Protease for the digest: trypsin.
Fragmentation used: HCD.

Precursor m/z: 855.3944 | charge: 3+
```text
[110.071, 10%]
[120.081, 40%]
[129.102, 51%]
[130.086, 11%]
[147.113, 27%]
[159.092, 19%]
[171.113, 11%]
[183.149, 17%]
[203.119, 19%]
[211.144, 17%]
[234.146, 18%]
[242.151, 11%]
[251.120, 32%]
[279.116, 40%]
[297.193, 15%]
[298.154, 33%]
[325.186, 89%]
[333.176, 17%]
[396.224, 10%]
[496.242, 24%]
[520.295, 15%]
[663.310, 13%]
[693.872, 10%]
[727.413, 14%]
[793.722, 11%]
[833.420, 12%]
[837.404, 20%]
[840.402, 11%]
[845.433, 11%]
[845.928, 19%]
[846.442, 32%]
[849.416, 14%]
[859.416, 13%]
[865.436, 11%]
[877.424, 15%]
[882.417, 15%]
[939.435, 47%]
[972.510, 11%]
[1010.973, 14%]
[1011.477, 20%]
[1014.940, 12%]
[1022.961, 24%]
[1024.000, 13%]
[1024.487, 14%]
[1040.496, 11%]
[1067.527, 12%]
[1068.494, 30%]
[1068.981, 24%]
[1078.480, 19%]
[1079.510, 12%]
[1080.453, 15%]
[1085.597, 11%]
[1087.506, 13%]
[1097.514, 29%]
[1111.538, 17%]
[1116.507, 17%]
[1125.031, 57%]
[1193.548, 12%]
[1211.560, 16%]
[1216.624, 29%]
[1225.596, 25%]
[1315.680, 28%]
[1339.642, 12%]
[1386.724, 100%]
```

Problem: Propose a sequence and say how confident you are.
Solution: KFMIQGGDFSNQNGTGGESIYGEK (0.99)

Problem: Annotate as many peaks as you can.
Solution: 120.08 imm F, 129.10 y1-H2O, 130.09 y1-NH3, 147.11 y1, 333.18 y3, 496.24 y4, 520.30 b4, 859.42 b8-H2O, 877.42 b8, 882.42 y8, 939.44 y9, 1022.96 y20 2+, 1024.49 b9, 1040.50 y10, 1079.51 y11-H2O, 1097.51 y11, 1111.54 b10, 1116.51 b21 2+, 1193.55 y12-H2O, 1211.56 y12

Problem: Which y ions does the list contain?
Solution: y1, y3, y4, y8, y9, y10, y11, y12 and y20.

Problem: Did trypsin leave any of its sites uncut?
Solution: Missed after K1; count 1.

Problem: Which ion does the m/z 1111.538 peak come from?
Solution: The ion observed at m/z 1111.538 is b10. It represents the first 10 residues (KFMIQGGDFS), charge 1+.